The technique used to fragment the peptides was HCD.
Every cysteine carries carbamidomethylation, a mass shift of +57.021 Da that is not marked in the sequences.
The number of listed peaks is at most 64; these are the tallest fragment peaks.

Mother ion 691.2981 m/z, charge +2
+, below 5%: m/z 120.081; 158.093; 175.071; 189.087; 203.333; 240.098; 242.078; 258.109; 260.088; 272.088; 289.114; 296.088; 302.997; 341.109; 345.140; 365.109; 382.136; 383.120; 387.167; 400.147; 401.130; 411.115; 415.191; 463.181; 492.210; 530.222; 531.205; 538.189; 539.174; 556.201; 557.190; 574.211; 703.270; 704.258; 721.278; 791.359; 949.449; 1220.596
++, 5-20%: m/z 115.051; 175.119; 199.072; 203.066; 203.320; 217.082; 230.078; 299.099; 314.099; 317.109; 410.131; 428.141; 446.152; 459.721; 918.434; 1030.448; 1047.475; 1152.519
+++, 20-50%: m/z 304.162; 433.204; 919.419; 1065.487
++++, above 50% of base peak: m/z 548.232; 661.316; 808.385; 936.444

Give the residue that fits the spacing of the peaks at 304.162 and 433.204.
The difference is 129.042, which corresponds to glutamate (E), residue mass 129.043.

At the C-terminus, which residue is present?
R, arginine.

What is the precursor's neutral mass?
1380.582 Da, i.e. (m/z − 1.00728) × 2.

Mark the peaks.
115.051 (b2), 120.081 (imm(F)), 158.093 (y1-NH3), 175.071 (internal DS-CO), 175.119 (y1), 189.087 (internal SE-CO), 199.072 (internal SE-H2O), 203.066 (internal DS), 217.082 (internal SE), 230.078 (b3), 240.098 (internal EQ-H2O), 242.078 (internal GDS-H2O), 258.109 (internal EQ), 260.088 (internal GDS), 289.114 (a4), 299.099 (b4-H2O), 304.162 (y2), 317.109 (b4), 345.140 (internal SEQ), 415.191 (y3-H2O), 428.141 (b5-H2O), 433.204 (y3), 446.152 (b5), 459.721 (y7-H2O++), 492.210 (internal SEQF), 530.222 (y4-H2O), 531.205 (y4-NH3), 548.232 (y4), 556.201 (b6-H2O), 557.190 (b6-NH3), 574.211 (b6), 661.316 (y5), 703.270 (b7-H2O), 704.258 (b7-NH3), 721.278 (b7), 791.359 (y6-NH3), 808.385 (y6), 918.434 (y7-H2O), 919.419 (y7-NH3), 936.444 (y7), 1047.475 (y8-H2O), 1065.487 (y8), 1152.519 (y9)

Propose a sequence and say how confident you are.
1. GGDSEQFIDEER: 0.99

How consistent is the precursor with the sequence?
By calculation the m/z is 691.2970, which means an error of +1.7 ppm.

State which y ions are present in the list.
y1, y2, y3, y4, y5, y6, y7, y8 and y9.